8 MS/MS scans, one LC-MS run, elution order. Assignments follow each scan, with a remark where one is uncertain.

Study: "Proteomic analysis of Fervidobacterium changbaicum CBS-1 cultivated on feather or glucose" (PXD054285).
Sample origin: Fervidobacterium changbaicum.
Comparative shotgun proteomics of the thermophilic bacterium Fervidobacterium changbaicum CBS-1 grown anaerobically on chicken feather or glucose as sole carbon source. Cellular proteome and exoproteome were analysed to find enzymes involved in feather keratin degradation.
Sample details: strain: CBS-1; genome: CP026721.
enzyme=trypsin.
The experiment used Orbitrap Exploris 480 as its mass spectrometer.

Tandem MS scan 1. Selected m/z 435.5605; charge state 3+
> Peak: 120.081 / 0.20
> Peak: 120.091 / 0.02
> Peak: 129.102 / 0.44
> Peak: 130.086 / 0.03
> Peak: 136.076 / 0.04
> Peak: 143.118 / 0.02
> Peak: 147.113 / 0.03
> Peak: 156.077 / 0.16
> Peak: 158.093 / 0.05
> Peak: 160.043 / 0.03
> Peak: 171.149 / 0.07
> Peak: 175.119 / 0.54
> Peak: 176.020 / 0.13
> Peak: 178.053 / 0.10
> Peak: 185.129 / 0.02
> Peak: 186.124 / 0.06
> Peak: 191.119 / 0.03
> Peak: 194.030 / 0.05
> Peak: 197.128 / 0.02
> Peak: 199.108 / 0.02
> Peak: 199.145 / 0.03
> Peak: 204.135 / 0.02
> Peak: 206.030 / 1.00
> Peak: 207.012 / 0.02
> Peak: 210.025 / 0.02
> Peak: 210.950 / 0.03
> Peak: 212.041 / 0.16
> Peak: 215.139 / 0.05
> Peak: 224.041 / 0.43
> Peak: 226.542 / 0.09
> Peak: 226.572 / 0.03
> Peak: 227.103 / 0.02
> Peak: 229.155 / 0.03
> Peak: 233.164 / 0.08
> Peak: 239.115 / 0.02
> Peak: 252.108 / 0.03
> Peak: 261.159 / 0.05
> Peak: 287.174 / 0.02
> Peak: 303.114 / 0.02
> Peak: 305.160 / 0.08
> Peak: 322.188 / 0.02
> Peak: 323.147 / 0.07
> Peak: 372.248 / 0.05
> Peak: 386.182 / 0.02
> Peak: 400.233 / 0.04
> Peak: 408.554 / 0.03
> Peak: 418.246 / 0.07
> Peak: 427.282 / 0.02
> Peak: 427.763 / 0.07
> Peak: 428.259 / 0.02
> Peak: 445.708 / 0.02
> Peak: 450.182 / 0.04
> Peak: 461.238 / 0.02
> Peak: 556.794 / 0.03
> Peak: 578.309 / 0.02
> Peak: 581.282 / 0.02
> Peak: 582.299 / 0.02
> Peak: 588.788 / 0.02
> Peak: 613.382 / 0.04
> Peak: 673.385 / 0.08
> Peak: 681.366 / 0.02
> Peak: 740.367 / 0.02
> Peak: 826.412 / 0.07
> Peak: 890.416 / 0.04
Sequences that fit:
  KTGKPETIFM[Oxidation]H (70%)
Ions assigned: 120.081 [F immonium] | 156.077 [y(1)] | 239.115 [y(2)-CH4SO] | 287.174 [b(3)] | 303.114 [y(2)] | 386.182 [y(3)-CH4SO] | 428.259 [b(8)^2+] | 445.708 [y(7)^2+] | 450.182 [y(3)] | 556.794 [y(10)-CH4SO^2+] | 588.788 [y(10)^2+] | 826.412 [y(7)-CH4SO] | 890.416 [y(7)]

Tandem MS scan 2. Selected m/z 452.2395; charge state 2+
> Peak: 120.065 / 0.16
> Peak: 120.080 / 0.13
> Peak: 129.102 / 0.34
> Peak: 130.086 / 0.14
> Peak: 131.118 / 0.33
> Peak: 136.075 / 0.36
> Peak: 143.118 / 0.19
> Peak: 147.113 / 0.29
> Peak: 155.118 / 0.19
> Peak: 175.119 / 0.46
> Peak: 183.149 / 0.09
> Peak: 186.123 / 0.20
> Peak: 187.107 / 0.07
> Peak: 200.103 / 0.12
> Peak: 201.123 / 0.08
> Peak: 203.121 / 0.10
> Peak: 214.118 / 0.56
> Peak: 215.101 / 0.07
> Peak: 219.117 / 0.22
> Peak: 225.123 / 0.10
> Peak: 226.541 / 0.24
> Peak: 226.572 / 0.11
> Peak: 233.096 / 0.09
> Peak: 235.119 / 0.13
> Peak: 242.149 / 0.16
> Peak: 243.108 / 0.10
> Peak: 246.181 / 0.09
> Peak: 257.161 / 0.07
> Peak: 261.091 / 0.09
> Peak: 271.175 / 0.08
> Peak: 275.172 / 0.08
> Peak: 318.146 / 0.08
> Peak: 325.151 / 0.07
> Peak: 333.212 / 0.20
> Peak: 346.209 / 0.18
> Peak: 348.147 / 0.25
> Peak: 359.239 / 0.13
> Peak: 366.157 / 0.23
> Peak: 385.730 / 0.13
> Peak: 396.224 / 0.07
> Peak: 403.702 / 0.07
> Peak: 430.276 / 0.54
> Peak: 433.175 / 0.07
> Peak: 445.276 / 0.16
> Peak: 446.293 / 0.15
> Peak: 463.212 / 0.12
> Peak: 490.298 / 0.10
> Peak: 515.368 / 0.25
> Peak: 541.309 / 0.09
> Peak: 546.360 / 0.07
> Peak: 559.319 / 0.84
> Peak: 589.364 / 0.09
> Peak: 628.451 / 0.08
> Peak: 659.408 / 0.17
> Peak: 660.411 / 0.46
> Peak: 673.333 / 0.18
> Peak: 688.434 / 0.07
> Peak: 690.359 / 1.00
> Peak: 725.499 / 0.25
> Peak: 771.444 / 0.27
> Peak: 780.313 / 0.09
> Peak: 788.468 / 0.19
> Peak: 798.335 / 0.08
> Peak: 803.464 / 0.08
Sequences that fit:
  GGVMEAALR (99%)
Modified residues: none | Calculated mass: 902.4644 Da | Matched intensity: 33%
Ions assigned: 175.119 [y(1)] | 186.123 [a(3)] | 214.118 [b(3)] | 271.175 [y(2)-NH3] | 359.239 [y(3)] | 430.276 [y(4)] | 541.309 [y(5)-H2O] | 559.319 [y(5)] | 673.333 [y(6)-NH3] | 690.359 [y(6)]

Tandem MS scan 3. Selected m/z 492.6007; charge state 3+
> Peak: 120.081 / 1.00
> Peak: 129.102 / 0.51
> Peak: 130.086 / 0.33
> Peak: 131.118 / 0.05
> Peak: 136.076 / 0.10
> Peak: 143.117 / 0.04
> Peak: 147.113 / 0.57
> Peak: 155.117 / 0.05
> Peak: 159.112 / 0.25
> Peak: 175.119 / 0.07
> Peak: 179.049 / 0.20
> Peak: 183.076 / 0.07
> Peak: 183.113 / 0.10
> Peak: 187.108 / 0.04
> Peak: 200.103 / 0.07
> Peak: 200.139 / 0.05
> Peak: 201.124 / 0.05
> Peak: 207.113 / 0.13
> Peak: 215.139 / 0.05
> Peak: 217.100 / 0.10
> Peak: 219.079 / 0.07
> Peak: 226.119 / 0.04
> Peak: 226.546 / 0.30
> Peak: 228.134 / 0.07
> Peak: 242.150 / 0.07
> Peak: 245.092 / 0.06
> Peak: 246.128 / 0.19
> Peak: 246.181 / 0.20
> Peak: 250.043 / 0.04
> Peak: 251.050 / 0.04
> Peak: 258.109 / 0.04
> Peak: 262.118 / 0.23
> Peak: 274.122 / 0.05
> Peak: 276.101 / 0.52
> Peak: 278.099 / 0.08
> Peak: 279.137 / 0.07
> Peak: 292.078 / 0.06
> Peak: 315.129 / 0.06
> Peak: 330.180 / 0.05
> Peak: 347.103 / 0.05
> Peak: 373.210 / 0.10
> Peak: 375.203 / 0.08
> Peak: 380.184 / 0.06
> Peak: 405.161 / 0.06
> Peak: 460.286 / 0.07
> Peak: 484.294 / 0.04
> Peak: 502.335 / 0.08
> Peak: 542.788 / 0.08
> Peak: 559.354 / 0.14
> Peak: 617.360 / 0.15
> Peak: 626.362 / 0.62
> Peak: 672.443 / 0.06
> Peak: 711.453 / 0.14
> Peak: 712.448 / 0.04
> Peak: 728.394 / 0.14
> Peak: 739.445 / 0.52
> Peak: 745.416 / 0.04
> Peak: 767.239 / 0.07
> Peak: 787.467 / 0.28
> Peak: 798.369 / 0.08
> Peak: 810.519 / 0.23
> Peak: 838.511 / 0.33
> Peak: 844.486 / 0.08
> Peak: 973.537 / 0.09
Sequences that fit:
  FNLQEVQN[Deamidated]NLKK (95%)
Modified residues: deamidation on N8 | Calculated mass: 1474.7780 Da | Matched intensity: 36%
Ions assigned: 120.081 [F immonium] | 129.102 [y(1)-H2O] | 130.086 [y(1)-NH3] | 147.113 [y(1)] | 245.092 [b(2)-NH3] | 262.118 [b(2)] | 373.210 [y(6)^2+] | 375.203 [b(3)] | 502.335 [y(4)] | 542.788 [y(9)-NH3^2+] | 617.360 [y(5)] | 728.394 [y(6)-NH3] | 745.416 [y(6)] | 844.486 [y(7)] | 973.537 [y(8)]

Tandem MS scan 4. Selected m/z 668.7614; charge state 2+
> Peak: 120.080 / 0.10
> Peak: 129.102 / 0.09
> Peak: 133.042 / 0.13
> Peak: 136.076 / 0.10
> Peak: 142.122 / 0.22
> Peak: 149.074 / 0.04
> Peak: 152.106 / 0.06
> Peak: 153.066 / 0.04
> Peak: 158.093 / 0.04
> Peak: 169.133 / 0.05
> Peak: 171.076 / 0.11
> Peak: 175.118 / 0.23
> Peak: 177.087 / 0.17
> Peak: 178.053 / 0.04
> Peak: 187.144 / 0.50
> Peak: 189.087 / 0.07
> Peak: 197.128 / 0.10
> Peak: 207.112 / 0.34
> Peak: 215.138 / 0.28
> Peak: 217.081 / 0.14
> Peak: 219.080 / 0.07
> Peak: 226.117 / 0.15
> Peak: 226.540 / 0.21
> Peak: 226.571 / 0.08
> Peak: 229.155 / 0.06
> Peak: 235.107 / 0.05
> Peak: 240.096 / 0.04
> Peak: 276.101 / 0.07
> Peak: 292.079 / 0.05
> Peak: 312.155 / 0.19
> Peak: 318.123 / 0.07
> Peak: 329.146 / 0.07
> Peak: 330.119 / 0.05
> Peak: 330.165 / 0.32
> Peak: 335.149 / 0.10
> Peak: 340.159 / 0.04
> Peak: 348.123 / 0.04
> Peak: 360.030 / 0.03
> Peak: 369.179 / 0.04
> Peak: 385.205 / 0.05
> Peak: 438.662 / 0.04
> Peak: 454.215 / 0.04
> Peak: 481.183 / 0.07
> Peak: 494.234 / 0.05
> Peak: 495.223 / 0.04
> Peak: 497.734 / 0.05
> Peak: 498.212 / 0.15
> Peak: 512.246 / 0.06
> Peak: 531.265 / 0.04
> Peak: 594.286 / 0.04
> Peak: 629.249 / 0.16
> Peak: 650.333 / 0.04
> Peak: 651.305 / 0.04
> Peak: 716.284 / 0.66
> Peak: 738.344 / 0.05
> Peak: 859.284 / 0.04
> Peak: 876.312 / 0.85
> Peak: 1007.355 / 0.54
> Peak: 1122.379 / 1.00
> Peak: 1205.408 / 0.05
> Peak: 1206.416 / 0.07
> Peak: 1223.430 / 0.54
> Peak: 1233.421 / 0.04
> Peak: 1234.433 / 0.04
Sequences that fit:
  ITDMC[Carbamidomethyl]SMYC[Carbamidomethyl]R (99%)
Modified residues: carbamidomethylation on C5 and carbamidomethylation on C9 | Calculated mass: 1335.5080 Da | Matched intensity: 71%
Ions assigned: 133.042 [C(cam) immonium] | 136.076 [Y immonium] | 158.093 [y(1)-NH3] | 175.118 [y(1)] | 187.144 [a(2)] | 189.087 [internal-TD-CO] | 197.128 [b(2)-H2O] | 215.138 [b(2)] | 217.081 [internal-TD] | 219.080 [internal-SM] | 292.079 [internal-MC[Carbamidomethyl]] | 312.155 [b(3)-H2O] | 318.123 [y(2)-NH3] | 330.165 [b(3)] | 335.149 [y(2)] | 348.123 [internal-TDM] | 438.662 [y(6)^2+] | 481.183 [y(3)-NH3] | 498.212 [y(3)] | 629.249 [y(4)] | 716.284 [y(5)] | 859.284 [y(6)-NH3] | 876.312 [y(6)] | 1007.355 [y(7)] | 1122.379 [y(8)] | 1205.408 [y(9)-H2O] | 1206.416 [y(9)-H2O isotope] | 1223.430 [y(9)]

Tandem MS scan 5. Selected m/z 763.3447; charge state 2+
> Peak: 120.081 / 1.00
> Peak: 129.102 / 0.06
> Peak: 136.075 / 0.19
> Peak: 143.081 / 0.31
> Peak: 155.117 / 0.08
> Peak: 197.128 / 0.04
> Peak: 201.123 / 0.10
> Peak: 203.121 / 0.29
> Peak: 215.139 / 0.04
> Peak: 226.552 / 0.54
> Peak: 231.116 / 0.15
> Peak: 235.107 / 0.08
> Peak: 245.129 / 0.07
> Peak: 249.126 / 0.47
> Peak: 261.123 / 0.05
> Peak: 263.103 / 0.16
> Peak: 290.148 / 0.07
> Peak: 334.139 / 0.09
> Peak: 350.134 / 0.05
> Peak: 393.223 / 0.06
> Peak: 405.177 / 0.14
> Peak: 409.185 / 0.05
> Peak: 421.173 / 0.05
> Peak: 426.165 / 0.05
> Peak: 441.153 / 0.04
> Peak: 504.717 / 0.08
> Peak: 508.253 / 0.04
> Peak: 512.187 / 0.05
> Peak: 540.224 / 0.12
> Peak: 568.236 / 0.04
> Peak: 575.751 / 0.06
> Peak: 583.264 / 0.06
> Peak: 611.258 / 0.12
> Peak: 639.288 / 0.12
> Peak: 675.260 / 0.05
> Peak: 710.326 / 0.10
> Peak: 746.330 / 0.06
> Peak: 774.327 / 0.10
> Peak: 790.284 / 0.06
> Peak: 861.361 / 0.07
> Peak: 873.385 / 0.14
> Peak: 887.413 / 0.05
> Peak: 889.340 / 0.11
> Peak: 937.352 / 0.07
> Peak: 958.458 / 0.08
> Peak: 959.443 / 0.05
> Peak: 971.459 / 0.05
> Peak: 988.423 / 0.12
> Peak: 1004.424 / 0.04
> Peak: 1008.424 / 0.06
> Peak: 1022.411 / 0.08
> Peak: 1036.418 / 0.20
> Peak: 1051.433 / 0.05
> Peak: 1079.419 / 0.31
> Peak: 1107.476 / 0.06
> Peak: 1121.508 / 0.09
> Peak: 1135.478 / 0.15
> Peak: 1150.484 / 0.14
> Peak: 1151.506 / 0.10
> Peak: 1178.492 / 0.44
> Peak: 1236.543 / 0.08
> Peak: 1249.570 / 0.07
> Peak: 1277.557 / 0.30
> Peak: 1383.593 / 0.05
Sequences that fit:
  AAFDYAMDHGVVMV (99%)
Modified residues: none | Calculated mass: 1524.6741 Da | Matched intensity: 58%
Ions assigned: 120.081 [F immonium] | 136.075 [Y immonium] | 143.081 [b(2)] | 231.116 [y(2)-H2O] | 235.107 [internal-YA] | 249.126 [y(2)] | 263.103 [internal-FD] | 290.148 [b(3)] | 334.139 [internal-AFD] | 350.134 [internal-DYA] | 393.223 [internal-HGVV] | 405.177 [b(4)] | 409.185 [internal-DHGV] | 426.165 [internal-FDY] | 441.153 [internal-MDHG] | 540.224 [b(10)^2+] | 568.236 [b(5)] | 639.288 [b(6)] | 887.413 [y(8)] | 958.458 [y(9)] | 1022.411 [b(9)] | 1051.433 [a(10)] | 1079.419 [b(10)] | 1121.508 [y(10)] | 1178.492 [b(11)] | 1236.543 [y(11)] | 1249.570 [a(12)] | 1277.557 [b(12)] | 1383.593 [y(12)]

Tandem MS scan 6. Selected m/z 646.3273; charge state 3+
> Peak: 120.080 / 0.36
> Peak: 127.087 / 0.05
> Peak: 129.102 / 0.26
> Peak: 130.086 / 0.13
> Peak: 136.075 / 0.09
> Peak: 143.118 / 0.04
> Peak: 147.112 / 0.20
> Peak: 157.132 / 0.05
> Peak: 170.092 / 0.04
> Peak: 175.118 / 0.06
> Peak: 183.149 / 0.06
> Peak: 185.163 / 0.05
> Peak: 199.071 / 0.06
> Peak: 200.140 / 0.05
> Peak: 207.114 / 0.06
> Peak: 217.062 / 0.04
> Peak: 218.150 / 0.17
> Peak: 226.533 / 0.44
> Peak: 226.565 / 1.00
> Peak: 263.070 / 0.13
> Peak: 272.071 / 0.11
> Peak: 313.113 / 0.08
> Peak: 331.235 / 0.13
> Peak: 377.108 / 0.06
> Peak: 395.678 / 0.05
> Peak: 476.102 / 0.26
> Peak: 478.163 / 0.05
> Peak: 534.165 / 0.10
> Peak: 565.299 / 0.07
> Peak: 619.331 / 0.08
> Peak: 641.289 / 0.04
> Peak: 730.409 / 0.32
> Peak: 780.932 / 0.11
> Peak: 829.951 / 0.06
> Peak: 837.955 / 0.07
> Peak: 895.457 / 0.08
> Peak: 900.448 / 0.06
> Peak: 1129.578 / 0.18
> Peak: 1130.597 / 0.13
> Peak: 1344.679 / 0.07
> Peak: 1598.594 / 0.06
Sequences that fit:
  M[Oxidation]DNTPEEIRYLLDIAK (90%)
Modified residues: oxidation on M1 | Calculated mass: 1935.9612 Da | Matched intensity: 36%
Ions assigned: 129.102 [y(1)-H2O] | 130.086 [y(1)-NH3] | 136.075 [Y immonium] | 147.112 [y(1)] | 199.071 [b(2)-CH4SO] | 200.140 [y(2)-H2O] | 218.150 [y(2)] | 263.070 [b(2)] | 313.113 [b(3)-CH4SO] | 331.235 [y(3)] | 377.108 [b(3)] | 478.163 [b(4)] | 730.409 [y(12)^2+] | 780.932 [y(13)^2+] | 837.955 [y(14)^2+] | 895.457 [y(15)^2+]

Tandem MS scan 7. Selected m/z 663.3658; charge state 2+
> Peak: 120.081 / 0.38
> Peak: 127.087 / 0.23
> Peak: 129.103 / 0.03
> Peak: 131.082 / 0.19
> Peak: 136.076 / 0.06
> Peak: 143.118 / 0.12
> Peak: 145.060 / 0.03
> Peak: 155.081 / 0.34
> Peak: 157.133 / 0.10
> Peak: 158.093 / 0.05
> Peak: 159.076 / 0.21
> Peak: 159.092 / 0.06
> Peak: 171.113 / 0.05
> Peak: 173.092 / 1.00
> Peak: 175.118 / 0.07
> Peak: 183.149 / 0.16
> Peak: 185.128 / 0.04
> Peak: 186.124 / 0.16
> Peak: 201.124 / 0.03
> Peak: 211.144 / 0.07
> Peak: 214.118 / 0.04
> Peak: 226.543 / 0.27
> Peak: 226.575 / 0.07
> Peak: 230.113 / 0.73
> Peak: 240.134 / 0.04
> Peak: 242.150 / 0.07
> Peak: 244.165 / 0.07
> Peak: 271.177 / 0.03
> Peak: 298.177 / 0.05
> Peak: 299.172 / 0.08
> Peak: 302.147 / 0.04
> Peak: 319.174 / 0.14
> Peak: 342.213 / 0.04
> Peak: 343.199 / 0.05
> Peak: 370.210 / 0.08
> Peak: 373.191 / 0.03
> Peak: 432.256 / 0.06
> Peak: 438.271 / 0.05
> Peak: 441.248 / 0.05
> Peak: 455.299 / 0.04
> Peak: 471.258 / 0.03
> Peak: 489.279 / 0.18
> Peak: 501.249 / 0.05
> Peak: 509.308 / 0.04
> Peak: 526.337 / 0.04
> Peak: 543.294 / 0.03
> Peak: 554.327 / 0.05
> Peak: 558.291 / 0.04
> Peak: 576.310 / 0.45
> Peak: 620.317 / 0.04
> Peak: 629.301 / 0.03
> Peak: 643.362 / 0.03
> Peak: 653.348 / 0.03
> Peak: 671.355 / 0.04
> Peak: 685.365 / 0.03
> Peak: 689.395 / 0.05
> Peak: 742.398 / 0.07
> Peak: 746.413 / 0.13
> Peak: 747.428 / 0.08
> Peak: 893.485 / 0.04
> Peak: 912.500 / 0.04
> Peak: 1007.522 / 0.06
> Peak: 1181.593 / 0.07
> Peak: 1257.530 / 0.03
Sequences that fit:
  AIGAGLAMGIGAIGPG (65%)
  AIGAGLAMGLGAIGPG (35%)
I/L variants: identical fragment masses.
Ions assigned, assuming the first: 155.081 [y(2)-H2O] | 157.133 [a(2)] | 173.092 [y(2)] | 185.128 [b(2)] | 230.113 [y(3)] | 242.150 [b(3)] | 299.172 [internal-IGAG] | 342.213 [a(5)] | 343.199 [y(4)] | 370.210 [b(5)] | 373.191 [internal-GLAM] | 471.258 [y(6)] | 526.337 [a(7)] | 554.327 [b(7)] | 685.365 [b(8)] | 742.398 [b(9)] | 912.500 [b(11)]

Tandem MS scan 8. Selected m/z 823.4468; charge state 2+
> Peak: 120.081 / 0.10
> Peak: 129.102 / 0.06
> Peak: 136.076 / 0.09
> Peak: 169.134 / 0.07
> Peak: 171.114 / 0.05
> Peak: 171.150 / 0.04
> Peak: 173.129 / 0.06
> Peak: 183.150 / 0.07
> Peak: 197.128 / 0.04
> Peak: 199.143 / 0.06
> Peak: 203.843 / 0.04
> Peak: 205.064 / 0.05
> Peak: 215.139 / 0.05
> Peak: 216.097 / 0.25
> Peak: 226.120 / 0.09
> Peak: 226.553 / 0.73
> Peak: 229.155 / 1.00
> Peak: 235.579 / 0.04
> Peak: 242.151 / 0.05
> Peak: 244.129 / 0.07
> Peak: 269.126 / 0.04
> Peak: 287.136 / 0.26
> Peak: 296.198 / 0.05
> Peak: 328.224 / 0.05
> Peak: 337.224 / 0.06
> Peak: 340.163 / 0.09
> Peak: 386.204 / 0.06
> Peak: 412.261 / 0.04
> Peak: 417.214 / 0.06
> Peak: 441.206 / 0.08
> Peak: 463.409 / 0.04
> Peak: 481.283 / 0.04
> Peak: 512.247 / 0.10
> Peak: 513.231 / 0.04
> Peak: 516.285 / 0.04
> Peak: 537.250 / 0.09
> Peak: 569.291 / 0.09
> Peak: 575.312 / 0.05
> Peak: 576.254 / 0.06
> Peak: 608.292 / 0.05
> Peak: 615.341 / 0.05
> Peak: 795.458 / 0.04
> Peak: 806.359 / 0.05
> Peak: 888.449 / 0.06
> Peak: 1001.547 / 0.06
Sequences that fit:
  YGVPVVGSEIIGM[Oxidation]VPL (90%)
Modified residues: oxidation on M13 | Calculated mass: 1644.8797 Da | Matched intensity: 37%
Ions assigned: 136.076 [Y immonium] | 226.120 [internal-VGS-H2O] | 229.155 [y(2)] | 244.129 [internal-VGS] | 296.198 [internal-VPV] | 328.224 [y(3)] | 417.214 [b(4)] | 516.285 [b(5)] | 569.291 [internal-PVVGSE] | 615.341 [b(6)] | 888.449 [b(9)] | 1001.547 [b(10)]